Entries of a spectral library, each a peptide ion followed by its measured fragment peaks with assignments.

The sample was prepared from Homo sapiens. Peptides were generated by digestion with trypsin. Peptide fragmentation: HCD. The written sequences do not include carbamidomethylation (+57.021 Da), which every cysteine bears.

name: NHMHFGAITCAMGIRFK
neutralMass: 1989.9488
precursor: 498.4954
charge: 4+
mz: [147.113, 191.119, 199.181, 215.140, 249.161, 252.109, 288.203, 303.180, 340.166, 362.653, 383.151, 398.173, 420.214, 441.722, 448.265, 450.278, 454.714, 491.755, 492.295, 496.233, 508.299, 520.209, 530.744, 540.250, 542.276, 579.316, 603.362, 620.293, 620.390, 746.378, 751.427, 770.415, 795.335, 822.464, 900.501, 982.504, 996.544, 997.564, 1083.542, 1084.562]
intensity: [17, 18, 14, 8, 8, 16, 7, 8, 17, 14, 14, 39, 6, 6, 8, 16, 17, 7, 8, 27, 13, 20, 14, 8, 8, 23, 7, 7, 100, 6, 62, 7, 21, 26, 6, 9, 13, 17, 6, 7]
assignment: ["y1", null, null, "int. IT", null, "b2", null, null, null, "b6^2", "b3", "b7^2", null, null, null, "y3", "b8^2", "y8^2", null, "b9-H2O^2", null, "b4", null, null, "y9^2", null, "y5-NH3", null, "y5", null, "y6", null, "b7", "y7", null, "y8", null, null, "y9", null]
Posterior probability: 99%